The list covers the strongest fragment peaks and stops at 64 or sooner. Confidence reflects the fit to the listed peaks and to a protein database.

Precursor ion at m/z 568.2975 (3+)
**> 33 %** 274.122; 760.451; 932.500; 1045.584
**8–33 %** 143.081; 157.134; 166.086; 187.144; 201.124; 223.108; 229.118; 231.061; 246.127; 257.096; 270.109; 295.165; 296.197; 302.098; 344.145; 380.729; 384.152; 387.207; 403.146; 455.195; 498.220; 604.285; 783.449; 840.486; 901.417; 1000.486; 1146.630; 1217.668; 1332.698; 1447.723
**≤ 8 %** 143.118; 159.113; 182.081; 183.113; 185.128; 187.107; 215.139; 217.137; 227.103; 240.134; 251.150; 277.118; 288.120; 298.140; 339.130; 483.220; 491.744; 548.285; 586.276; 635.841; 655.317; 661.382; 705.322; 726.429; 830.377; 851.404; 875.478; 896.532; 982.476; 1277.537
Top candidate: AAIDDATIGDVRGKGLM
Posterior probability: 99%
Elemental formula: C71H123N21O25S; Theoretical neutral mass: 1701.8720 Da; Intensity explained: 39%; Species: Caenorhabditis elegans; Order not shown by the fragments: R12-M17
Fragment assignments:
932.500 y(9)
1045.584 y(10)
760.451 y(7)
1146.630 y(11)
302.098 internal-DDA
1447.723 y(14)
270.109 internal-DAT-H2O
403.146 internal-DDAT
1332.698 y(13)
1217.668 y(12)
380.729 y(7)²⁺
344.145 internal-IDD
143.081 b(2)
875.478 y(8)
288.120 internal-DAT
661.382 y(6)

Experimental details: Sample organism: Caenorhabditis elegans. The sample: strain: syp-4::ha(ie29); gfp::cosa-1(meIs8); genotype: HA-tagged SYP-4, GFP-tagged COSA-1; material: meiotic nuclei from germline; time: young adult (48 hours after L1); medium: peptone-enriched nematode growth medium with E. coli OP50; treatment: bait: anti-HA antibody (SYP-4::HA); extract: anti-HA immunoprecipitation, in-gel digestion. Enzyme used for proteolysis: chymotrypsin.